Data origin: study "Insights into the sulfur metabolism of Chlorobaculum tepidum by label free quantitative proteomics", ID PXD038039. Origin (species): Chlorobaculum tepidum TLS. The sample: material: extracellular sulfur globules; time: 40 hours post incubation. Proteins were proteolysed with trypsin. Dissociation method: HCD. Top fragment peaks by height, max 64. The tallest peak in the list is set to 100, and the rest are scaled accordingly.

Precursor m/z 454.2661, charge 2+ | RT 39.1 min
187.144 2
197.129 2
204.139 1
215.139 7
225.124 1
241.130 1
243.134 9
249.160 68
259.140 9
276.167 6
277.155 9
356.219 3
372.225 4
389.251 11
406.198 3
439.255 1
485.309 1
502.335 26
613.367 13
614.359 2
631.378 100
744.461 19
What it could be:
  YIELGKGK | 70%
  something unlisted | 30%
Measured neutral mass: 906.518 Da
Ion assignments: y4 389.251; y5 502.335; y6 631.378; y7 744.461; b2 277.155; b3 406.198; y4-NH3 372.225; y5-NH3 485.309; y6-H2O 613.367; a2 249.160; internal IE-CO 215.139; internal IE-H2O 225.124; internal IE 243.134; internal IEL 356.219